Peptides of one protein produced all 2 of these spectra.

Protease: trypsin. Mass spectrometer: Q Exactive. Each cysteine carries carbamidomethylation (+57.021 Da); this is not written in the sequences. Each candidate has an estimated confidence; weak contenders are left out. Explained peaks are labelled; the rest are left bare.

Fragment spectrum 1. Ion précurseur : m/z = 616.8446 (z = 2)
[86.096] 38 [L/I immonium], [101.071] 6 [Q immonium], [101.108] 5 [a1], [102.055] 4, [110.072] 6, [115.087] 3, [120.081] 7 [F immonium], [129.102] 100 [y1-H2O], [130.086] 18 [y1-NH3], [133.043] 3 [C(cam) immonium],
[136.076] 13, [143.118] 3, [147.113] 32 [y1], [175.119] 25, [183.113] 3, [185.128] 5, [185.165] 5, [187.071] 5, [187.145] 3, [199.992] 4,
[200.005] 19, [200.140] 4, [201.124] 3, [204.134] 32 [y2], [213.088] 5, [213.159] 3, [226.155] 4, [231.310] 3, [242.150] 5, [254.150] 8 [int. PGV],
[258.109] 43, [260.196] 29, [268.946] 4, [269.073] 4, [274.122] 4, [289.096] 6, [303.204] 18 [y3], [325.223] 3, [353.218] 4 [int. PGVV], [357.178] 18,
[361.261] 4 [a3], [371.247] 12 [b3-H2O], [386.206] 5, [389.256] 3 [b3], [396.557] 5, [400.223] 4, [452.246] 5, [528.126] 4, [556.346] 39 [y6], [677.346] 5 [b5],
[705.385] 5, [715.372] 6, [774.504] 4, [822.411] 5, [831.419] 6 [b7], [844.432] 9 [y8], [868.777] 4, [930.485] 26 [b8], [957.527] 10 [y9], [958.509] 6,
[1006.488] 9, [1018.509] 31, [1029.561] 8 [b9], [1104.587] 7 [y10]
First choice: KFLCQPGVVGK 99%

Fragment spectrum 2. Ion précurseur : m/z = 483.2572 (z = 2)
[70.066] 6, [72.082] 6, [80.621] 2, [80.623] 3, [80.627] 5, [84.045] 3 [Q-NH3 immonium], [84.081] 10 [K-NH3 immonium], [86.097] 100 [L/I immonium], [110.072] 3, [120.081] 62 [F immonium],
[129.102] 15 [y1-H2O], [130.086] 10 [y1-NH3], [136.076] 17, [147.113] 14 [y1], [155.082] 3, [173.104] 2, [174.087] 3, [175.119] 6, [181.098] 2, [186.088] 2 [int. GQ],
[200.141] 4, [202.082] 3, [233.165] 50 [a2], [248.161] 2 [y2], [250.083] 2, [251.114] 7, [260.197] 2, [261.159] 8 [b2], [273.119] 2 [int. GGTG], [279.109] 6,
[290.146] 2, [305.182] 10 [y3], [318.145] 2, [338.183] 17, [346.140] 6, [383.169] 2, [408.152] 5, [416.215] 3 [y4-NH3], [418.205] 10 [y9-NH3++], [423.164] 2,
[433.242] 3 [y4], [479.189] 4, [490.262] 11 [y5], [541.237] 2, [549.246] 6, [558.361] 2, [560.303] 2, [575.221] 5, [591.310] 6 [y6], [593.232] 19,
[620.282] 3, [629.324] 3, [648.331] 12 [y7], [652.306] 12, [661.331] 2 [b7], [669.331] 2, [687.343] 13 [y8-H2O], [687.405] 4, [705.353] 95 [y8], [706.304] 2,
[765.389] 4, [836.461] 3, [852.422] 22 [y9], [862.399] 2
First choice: LFGGTGQGTK 99%

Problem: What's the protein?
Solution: Flagellar motor switch protein FliM (fliM, A0A0B7GXU4, Treponema phagedenis).

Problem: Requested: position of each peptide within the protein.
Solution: LFGGTGQGTK (131-140), KFLCQPGVVGK (304-314).

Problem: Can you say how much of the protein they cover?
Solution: Covered: 21 of 344 residues = 6%.